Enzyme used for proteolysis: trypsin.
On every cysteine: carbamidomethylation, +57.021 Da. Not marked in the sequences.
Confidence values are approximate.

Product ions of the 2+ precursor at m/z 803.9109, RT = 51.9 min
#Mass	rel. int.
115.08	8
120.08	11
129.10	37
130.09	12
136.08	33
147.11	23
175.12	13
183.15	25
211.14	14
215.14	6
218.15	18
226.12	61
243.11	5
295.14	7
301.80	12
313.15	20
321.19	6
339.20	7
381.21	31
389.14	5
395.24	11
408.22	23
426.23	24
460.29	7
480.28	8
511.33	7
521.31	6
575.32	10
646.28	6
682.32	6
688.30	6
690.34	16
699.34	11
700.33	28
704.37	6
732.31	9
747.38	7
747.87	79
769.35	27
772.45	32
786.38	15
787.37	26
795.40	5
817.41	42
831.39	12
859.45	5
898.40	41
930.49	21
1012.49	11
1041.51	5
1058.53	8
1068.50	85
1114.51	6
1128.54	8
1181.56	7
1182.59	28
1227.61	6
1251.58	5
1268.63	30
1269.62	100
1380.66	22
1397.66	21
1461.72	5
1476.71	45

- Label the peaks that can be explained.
  - y1, 147.11
- y2, 218.15
- y3, 381.21
- y4, 480.28
- y6, 769.35
- y7, 898.40
- y9, 1068.50
- y11, 1268.63
- b2, 211.14
- b3, 339.20
- b4, 426.23
- y1-H2O, 129.10
- y1-NH3, 130.09
- y11-NH3, 1251.58
- y13-NH3, 1476.71
- b3-H2O, 321.19
- b4-H2O, 408.22
- b5-H2O, 521.31
- a2, 183.15
- precursor-NH3++, 795.40
- int. PQS-H2O, 295.14
- int. PQS, 313.15
- immonium Y, 136.08

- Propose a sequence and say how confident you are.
  IPQSLGIECEVYAK
How sure: almost certain
Also possible: n/a

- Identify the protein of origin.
  Cystathionine beta-synthase (SMACR_09602, A0A8S8ZJL7), residues 35 to 48.

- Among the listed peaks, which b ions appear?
  b2, b3 and b4.

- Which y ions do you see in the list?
  y1, y2, y3, y4, y6, y7, y9 and y11.